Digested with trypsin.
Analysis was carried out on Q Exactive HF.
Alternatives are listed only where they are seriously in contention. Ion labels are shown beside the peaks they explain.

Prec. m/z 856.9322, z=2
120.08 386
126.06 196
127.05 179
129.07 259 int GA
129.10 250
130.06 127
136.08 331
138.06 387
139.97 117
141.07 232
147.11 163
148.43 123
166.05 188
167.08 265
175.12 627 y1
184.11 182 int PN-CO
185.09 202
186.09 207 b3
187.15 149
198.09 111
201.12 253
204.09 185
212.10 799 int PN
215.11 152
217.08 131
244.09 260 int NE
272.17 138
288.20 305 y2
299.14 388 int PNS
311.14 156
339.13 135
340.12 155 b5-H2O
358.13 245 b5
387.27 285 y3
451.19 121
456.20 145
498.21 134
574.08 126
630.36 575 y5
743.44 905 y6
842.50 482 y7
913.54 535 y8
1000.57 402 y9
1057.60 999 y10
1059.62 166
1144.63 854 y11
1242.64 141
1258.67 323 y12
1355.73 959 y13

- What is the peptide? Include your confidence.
  GGAGDPNSGSAVLNEVIR, probability 99%

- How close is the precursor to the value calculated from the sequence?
  Against the calculated m/z of 856.9317, the error is +0.5 ppm.

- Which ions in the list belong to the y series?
  y1, y2, y3, y5, y6, y7, y8, y9, y10, y11, y12 and y13.